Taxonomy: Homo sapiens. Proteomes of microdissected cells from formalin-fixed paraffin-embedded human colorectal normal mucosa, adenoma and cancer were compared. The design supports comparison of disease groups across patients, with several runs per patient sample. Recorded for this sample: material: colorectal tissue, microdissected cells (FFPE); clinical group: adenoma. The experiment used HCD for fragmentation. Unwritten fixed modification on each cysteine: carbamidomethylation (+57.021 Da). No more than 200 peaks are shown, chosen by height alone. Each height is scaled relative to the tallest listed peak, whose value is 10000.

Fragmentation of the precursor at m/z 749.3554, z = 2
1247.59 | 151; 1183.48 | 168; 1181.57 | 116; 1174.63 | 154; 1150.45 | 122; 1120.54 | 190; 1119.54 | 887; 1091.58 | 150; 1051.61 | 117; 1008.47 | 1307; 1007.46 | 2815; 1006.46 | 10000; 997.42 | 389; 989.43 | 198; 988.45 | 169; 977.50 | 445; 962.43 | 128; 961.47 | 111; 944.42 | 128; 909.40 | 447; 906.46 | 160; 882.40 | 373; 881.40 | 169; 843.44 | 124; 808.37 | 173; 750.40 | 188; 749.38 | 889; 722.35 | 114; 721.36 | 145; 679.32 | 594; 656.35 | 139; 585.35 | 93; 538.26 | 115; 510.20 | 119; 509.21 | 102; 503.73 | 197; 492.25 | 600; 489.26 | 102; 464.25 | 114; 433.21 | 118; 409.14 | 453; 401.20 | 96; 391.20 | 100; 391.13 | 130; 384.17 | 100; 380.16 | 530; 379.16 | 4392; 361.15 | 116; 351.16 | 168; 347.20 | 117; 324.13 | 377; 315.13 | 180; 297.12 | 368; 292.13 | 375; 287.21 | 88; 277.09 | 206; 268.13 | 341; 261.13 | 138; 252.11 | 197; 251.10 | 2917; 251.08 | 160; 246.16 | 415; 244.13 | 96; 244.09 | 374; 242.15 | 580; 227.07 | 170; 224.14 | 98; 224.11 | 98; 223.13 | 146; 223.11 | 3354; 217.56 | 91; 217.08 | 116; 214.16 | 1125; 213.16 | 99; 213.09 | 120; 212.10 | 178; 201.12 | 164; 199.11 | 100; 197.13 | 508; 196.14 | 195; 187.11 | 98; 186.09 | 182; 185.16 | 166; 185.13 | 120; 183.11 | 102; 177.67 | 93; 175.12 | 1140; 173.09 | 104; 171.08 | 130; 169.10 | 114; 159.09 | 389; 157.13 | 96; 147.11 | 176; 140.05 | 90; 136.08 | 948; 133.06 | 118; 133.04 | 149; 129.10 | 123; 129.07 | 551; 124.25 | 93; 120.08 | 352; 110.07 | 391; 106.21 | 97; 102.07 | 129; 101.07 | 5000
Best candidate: SYQIPTENSMTAR
P(correct): 99%
Calculated monoisotopic mass: 1496.6929 Da; Mass error: +2.2 ppm; Matched intensity: 75%; Protein match: Desmoglein-2 (DSG2, Q14126); Protein positions: 1060-1072; Species: Homo sapiens
Marked peaks: 175.12 y1+; 246.16 y2+; 347.20 y3+; 679.32 y6+; 808.37 y7+; 909.40 y8+; 1006.46 y9+; 503.73 y9++; 1119.54 y10+; 1247.59 y11+; 251.10 b2+; 379.16 b3+; 492.25 b4+; 988.45 y9-H2O+; 989.43 y9-NH3+; 361.15 b3-H2O+; 223.11 a2+; 351.16 a3+; 464.25 a4+; 173.09 int(TA); 199.11 int(PT); 214.16 int(QI-CO); 242.15 int(QI); 244.09 int(EN); 292.13 int(YQ); 101.07 immonium Q; 136.08 immonium Y; 102.07 immonium Q isotope; 224.11 a2+ isotope; 252.11 b2+ isotope; 380.16 b3+ isotope; 1007.46 y9+ isotope; 1008.47 y9+ 2nd isotope; 1120.54 y10+ isotope